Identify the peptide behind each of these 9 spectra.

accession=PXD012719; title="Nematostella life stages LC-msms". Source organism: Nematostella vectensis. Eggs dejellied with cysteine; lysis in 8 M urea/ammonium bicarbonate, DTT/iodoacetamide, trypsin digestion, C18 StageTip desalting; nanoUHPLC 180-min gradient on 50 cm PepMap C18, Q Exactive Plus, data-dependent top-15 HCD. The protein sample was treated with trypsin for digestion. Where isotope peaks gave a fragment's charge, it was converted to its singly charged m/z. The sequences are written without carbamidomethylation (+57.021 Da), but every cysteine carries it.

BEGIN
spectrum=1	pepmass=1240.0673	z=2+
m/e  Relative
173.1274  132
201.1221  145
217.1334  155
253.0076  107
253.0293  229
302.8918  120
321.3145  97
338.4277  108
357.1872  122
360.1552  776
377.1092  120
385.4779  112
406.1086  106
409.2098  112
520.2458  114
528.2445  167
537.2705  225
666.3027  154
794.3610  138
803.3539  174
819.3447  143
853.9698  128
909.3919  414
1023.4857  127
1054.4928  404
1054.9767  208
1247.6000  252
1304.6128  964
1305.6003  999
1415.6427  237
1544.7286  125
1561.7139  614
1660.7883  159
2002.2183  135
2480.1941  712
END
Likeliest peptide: TVGDPFDSVEQGPQIDQEQFDK, probability 0.90
PTMs: none
Calculated monoisotopic mass: 2478.1187 Da
Matched intensity: 51%
Ions assigned: y(3) (409.2098) | y(4) (537.2705) | y(5) (666.3027) | y(6) (794.3610) | y(7) (909.3919) | y(10) (1247.6000) | y(11) (1304.6128) | y(13) (1561.7139) | y(14) (1660.7883) | b(2) (201.1221) | b(8) (819.3447) | y(4)-NH3 (520.2458) | y(12)-NH3 (1415.6427) | a(2) (173.1274) | internal DPF (360.1552)

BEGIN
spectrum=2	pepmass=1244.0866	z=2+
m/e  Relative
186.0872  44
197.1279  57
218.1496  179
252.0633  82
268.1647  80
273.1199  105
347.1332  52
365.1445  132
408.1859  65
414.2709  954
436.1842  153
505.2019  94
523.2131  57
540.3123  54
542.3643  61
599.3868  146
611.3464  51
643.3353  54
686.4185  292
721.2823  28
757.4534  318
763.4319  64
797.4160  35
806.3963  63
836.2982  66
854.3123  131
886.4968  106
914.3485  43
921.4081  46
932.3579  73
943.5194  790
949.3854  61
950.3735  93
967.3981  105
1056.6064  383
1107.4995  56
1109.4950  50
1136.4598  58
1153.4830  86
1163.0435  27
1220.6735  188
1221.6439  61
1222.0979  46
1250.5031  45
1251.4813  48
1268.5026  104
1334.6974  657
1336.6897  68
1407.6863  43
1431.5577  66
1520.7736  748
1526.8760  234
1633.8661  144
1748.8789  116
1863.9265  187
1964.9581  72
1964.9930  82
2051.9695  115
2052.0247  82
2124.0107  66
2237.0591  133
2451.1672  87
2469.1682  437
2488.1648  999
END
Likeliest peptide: YSNASTDDLWDYLGEASGKPVAK, probability 0.99
PTMs: none
Calculated monoisotopic mass: 2486.1601 Da
Matched intensity: 70%
Ions assigned: y(2) (218.1496) | y(4) (414.2709) | y(5) (542.3643) | y(6) (599.3868) | y(7) (686.4185) | y(8) (757.4534) | y(9) (886.4968) | y(10) (943.5194) | y(11) (1056.6064) | y(13) (1334.6974) | y(14) (1520.7736) | y(15) (1633.8661) | y(16) (1748.8789) | y(17) (1863.9265) | y(18) (1964.9581) | y(19) (2051.9695) | y(21) (2237.0591) | b(3) (365.1445) | b(4) (436.1842) | b(5) (523.2131) | b(8) (854.3123) | b(9) (967.3981) | b(10) (1153.4830) | b(11) (1268.5026) | b(12) (1431.5577) | b(3)-H2O (347.1332) | b(5)-H2O (505.2019) | b(7)-H2O (721.2823) | b(8)-H2O (836.2982) | b(9)-H2O (949.3854) | b(9)-NH3 (950.3735) | b(10)-NH3 (1136.4598) | b(11)-H2O (1250.5031) | b(11)-NH3 (1251.4813) | a(4) (408.1859) | internal NA (186.0872) | internal PV (197.1279) | internal PVA (268.1647) | internal SNA (273.1199)

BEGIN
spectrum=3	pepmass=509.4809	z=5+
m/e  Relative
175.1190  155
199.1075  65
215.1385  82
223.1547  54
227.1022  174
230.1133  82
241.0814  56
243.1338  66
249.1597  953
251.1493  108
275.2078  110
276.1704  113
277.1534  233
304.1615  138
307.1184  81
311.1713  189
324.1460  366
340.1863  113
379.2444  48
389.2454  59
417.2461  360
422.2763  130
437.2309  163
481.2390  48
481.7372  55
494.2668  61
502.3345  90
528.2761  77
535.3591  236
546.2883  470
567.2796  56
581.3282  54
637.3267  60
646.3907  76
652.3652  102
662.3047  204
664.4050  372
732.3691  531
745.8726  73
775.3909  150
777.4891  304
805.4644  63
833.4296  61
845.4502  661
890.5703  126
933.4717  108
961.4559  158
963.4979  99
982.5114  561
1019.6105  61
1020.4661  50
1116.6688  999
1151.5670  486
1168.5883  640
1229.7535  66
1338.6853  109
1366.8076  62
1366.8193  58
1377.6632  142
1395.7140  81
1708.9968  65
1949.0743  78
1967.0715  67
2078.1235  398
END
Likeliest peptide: YIATQEEVDKHLPEILELFKK, probability 0.99
PTMs: none
Calculated monoisotopic mass: 2542.3683 Da
Matched intensity: 38%
Ions assigned: y(2) (275.2078) | y(3) (422.2763) | y(4) (535.3591) | y(5) (664.4050) | y(6) (777.4891) | y(6)(2+) (389.2454) | y(7) (890.5703) | y(8) (1019.6105) | y(9) (1116.6688) | y(10) (1229.7535) | y(11) (1366.8076) | y(13)(2+) (805.4644) | y(14) (1708.9968) | y(16) (1967.0715) | b(2) (277.1534) | y(5)-H2O (646.3907) | y(16)-H2O (1949.0743) | y(17)-NH3 (2078.1235) | a(2) (249.1597) | internal LPE (340.1863) | internal KHL (379.2444)

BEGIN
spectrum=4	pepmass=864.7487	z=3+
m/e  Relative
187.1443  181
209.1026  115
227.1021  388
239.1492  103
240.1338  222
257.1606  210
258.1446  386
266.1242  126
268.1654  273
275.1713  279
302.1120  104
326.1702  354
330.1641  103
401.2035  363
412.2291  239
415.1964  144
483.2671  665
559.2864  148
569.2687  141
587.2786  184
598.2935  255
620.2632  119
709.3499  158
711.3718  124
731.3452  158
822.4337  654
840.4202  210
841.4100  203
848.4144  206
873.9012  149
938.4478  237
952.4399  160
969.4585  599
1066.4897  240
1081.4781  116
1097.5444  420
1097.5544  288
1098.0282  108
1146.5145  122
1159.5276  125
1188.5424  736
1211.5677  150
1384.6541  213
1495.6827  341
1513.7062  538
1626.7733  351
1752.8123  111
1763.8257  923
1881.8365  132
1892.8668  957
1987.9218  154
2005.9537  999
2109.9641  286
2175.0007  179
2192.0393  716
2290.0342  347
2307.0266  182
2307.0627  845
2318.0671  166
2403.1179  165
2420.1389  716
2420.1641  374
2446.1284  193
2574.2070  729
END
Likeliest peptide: ATLDWLEHNQSAEKEEIDAHQK, probability 0.99
PTMs: none
Calculated monoisotopic mass: 2591.2252 Da
Matched intensity: 66%
Ions assigned: y(2) (275.1713) | y(3) (412.2291) | y(4) (483.2671) | y(5) (598.2935) | y(6) (711.3718) | y(7) (840.4202) | y(8) (969.4585) | y(9) (1097.5544) | y(12) (1384.6541) | y(14) (1626.7733) | y(15) (1763.8257) | y(16) (1892.8668) | y(17) (2005.9537) | y(18) (2192.0393) | y(19) (2307.0627) | y(20) (2420.1389) | b(4) (401.2035) | b(5) (587.2786) | b(13) (1495.6827) | b(15) (1752.8123) | b(16) (1881.8365) | b(18) (2109.9641) | b(20) (2318.0671) | b(20)(2+) (1159.5276) | b(21) (2446.1284) | y(2)-H2O (257.1606) | y(2)-NH3 (258.1446) | y(8)-NH3 (952.4399) | y(15)-NH3(2+) (873.9012) | y(17)-H2O (1987.9218) | y(18)-NH3 (2175.0007) | y(19)-NH3 (2290.0342) | y(20)-NH3 (2403.1179) | b(3)-H2O (268.1654) | b(5)-H2O (569.2687) | a(5) (559.2864) | internal AH (209.1026) | internal HQ (266.1242) | internal DW (302.1120) | internal TLD (330.1641) | internal LDW (415.1964)

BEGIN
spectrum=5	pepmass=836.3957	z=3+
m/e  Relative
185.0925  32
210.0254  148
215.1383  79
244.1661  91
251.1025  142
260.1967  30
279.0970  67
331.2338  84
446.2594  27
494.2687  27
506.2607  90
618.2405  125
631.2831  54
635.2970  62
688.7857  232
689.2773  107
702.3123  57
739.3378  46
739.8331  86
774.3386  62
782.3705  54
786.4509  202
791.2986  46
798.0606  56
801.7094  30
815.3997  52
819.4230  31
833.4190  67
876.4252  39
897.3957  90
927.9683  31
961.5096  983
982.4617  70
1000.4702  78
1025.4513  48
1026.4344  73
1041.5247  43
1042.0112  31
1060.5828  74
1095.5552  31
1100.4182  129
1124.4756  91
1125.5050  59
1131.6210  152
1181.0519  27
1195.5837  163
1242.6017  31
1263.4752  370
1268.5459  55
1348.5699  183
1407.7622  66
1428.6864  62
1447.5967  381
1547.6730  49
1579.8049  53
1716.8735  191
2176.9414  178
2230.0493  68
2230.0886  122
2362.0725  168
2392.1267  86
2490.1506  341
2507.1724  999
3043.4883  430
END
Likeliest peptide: DYFNNHHGDYLAVPFRDDALK, probability 0.99
PTMs: none
Calculated monoisotopic mass: 2506.1666 Da
Matched intensity: 55%
Ions assigned: y(2) (260.1967) | y(3) (331.2338) | y(4) (446.2594) | y(8) (961.5096) | y(9) (1060.5828) | y(10) (1131.6210) | y(12) (1407.7622) | y(14) (1579.8049) | y(15) (1716.8735) | y(18)(2+) (1041.5247) | y(20) (2392.1267) | b(2) (279.0970) | b(6) (791.2986) | b(9) (1100.4182) | b(10) (1263.4752) | b(11)(2+) (688.7857) | b(12) (1447.5967) | b(18) (2176.9414) | b(19)(2+) (1124.4756) | b(20)(2+) (1181.0519) | a(2) (251.1025) | precursor (2507.1724) | internal PFRDD (631.2831)

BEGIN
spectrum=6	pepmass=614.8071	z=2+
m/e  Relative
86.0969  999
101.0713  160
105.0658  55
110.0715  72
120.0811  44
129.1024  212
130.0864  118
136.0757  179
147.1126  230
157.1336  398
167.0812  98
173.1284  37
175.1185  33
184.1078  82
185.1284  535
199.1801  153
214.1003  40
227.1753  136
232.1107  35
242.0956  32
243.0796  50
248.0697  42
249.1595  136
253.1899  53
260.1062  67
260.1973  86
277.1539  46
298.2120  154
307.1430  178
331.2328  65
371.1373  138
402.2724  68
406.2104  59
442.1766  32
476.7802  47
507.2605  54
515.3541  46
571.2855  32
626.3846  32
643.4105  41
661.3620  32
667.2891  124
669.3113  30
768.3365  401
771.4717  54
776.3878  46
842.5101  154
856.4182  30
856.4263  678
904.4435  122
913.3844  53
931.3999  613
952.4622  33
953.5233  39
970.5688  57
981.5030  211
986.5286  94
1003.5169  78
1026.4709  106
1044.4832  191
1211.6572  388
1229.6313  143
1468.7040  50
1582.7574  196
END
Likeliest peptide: ALIYTCTVCK, probability 0.99
PTMs: only the fixed ones
Calculated monoisotopic mass: 1227.5992 Da
Matched intensity: 58%
Ions assigned: y(1) (147.1126) | y(2) (307.1430) | y(3) (406.2104) | y(4) (507.2605) | y(5) (667.2891) | y(6) (768.3365) | y(7) (931.3999) | y(8) (1044.4832) | b(2) (185.1284) | b(3) (298.2120) | y(1)-H2O (129.1024) | y(1)-NH3 (130.0864) | y(7)-H2O (913.3844) | y(8)-H2O (1026.4709) | a(2) (157.1336) | internal LI-CO (199.1801) | internal LI (227.1753) | internal VC-CO (232.1107) | internal IY-CO (249.1595) | internal VC (260.1062) | internal IY (277.1539) | immonium L/I (86.0969) | immonium Y (136.0757)

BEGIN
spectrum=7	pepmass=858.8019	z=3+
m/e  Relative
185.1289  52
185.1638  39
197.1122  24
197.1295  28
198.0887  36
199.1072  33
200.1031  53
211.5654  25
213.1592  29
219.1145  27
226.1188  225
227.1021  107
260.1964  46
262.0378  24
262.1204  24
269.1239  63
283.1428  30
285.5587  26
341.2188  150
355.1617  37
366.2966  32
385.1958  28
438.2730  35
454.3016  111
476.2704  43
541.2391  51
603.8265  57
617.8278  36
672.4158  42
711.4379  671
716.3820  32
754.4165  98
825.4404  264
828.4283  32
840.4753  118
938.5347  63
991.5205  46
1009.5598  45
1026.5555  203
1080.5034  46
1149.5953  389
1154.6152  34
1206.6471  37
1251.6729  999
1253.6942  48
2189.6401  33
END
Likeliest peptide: IAAGQAIEAIAQSVPQWEPPGLTVK, probability 0.90
PTMs: none
Calculated monoisotopic mass: 2573.3853 Da
Matched intensity: 67%
Ions assigned: y(7) (711.4379) | y(8) (840.4753) | y(9) (1026.5555) | y(10) (1154.6152) | y(11) (1251.6729) | b(2) (185.1289) | b(8) (754.4165) | b(9) (825.4404) | b(10) (938.5347) | b(11) (1009.5598) | y(11)-NH3(2+) (617.8278) | b(13)-H2O (1206.6471) | internal VP (197.1295) | internal EP-CO (199.1072) | internal QA (200.1031) | internal PQ (226.1188) | internal EP (227.1021) | internal PQWE (541.2391)

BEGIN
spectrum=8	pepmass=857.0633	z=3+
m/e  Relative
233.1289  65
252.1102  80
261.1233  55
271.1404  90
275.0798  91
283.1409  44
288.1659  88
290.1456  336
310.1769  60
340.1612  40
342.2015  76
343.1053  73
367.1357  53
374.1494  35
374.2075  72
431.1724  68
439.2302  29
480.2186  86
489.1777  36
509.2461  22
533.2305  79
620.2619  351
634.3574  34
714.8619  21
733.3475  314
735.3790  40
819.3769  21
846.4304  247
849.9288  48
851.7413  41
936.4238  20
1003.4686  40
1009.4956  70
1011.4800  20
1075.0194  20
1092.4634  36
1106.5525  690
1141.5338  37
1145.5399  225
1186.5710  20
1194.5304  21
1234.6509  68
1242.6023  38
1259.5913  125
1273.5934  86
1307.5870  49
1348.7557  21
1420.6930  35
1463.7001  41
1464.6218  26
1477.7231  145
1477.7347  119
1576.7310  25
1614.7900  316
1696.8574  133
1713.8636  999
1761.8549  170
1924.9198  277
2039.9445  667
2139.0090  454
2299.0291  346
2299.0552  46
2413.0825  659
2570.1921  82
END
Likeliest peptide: GVNCVDYFHGGEKPYLISGADDR, probability 0.99
PTMs: only the fixed ones
Calculated monoisotopic mass: 2568.1703 Da
Matched intensity: 63%
Ions assigned: y(2) (290.1456) | y(5) (533.2305) | y(6) (620.2619) | y(7) (733.3475) | y(8) (846.4304) | y(9) (1009.4956) | y(10) (1106.5525) | y(11) (1234.6509) | y(13) (1420.6930) | y(14) (1477.7231) | y(15) (1614.7900) | y(16) (1761.8549) | y(17) (1924.9198) | y(18) (2039.9445) | y(19) (2139.0090) | y(20) (2299.0552) | y(21) (2413.0825) | b(3) (271.1404) | b(4) (431.1724) | b(9) (1092.4634) | y(18)-H2O(2+) (1011.4800) | internal PY-CO (233.1289) | internal HGG (252.1102) | internal PY (261.1233) | internal NC (275.0798) | internal VNC (374.1494) | internal PYL (374.2075) | internal NCVD (489.1777)

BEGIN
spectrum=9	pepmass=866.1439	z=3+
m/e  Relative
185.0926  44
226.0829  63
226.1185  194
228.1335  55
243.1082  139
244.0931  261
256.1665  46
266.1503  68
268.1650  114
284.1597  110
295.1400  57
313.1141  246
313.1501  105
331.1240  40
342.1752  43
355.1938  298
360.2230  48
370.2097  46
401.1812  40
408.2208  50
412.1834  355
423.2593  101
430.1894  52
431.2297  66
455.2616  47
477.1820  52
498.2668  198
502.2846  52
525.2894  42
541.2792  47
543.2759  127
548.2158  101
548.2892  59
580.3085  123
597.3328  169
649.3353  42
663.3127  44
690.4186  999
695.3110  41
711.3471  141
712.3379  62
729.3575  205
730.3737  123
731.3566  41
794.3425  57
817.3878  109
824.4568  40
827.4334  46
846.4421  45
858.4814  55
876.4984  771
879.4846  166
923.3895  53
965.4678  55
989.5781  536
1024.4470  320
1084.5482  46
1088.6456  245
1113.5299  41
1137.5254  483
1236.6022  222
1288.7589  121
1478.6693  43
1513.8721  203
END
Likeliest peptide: NESVLWPSVAPQSLVLWPGLYLK, probability 0.99
PTMs: none
Calculated monoisotopic mass: 2595.4101 Da
Matched intensity: 63%
Ions assigned: y(3) (423.2593) | y(6) (690.4186) | y(7) (876.4984) | y(8) (989.5781) | y(9) (1088.6456) | y(11) (1288.7589) | y(13) (1513.8721) | b(2) (244.0931) | b(3) (331.1240) | b(4) (430.1894) | b(5) (543.2759) | b(6) (729.3575) | b(2)-H2O (226.0829) | b(3)-H2O (313.1141) | b(4)-H2O (412.1834) | b(6)-H2O (711.3471) | b(6)-NH3 (712.3379) | internal PS (185.0926) | internal PQ (226.1185) | internal PSV-H2O (266.1503) | internal VAP (268.1650) | internal PSV (284.1597) | internal PQS-H2O (295.1400) | internal PQS (313.1501) | internal PSVA (355.1938) | internal PGLY (431.2297) | internal PSVAPQ (580.3085)